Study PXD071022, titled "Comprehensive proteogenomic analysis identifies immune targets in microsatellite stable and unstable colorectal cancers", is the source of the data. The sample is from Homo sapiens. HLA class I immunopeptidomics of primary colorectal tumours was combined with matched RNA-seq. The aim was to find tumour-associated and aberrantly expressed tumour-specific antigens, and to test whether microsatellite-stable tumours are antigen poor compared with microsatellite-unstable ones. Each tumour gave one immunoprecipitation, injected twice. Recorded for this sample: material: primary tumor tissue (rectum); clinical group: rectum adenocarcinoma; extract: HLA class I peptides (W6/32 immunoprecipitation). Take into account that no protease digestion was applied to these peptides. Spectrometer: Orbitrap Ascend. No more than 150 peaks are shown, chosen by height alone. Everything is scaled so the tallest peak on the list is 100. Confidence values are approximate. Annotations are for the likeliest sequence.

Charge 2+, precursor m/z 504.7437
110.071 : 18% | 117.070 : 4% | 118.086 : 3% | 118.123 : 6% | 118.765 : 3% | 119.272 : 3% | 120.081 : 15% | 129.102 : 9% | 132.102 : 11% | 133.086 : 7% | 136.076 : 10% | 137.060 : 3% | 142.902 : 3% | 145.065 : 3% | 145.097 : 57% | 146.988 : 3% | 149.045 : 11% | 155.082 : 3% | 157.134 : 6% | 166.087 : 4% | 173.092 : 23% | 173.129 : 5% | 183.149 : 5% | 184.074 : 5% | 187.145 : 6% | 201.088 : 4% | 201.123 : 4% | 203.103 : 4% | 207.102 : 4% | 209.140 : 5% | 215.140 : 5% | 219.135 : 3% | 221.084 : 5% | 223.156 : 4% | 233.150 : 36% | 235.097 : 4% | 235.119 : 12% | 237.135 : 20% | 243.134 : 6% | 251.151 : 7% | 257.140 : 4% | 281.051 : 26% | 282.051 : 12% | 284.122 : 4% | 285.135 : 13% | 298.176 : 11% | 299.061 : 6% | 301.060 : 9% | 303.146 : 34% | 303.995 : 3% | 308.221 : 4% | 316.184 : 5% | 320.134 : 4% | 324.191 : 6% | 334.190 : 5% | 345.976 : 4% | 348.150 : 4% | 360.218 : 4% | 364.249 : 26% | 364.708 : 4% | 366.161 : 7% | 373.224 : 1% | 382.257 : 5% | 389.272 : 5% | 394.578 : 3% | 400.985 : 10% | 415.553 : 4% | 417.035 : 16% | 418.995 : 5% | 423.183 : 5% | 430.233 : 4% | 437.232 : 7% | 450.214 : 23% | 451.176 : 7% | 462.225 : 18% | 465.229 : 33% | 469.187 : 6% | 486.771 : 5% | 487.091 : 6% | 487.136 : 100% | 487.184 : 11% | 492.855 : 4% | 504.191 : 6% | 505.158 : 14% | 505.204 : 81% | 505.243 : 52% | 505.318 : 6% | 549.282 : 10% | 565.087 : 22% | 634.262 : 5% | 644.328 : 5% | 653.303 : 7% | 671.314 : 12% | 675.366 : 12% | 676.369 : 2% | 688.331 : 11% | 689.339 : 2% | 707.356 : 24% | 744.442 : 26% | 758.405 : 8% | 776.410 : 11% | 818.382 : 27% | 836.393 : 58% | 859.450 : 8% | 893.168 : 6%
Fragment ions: y1 = 166.087, y2 = 303.146, y3 = 450.214, y4 = 549.282, y6 = 707.356, y7 = 836.393, b2 = 173.092, y2-H2O = 285.135, y7-H2O = 818.382, b2-H2O = 155.082, b3-H2O = 284.122, b7-H2O = 688.331, a2 = 145.097, imm(H) = 110.071, imm(F) = 120.081, b7-H2O iso1 = 689.339
ID: TAEGTVFHF
Conf.: 99%
Monoisotopic mass: 1007.4712 Da
Mass error: +1.6 ppm
Matched intensity: 26%
Protein: U3 small nucleolar RNA-associated protein 4 homolog (UTP4, Q969X6)
Residues: 255-263
Measured neutral mass: 1007.473 Da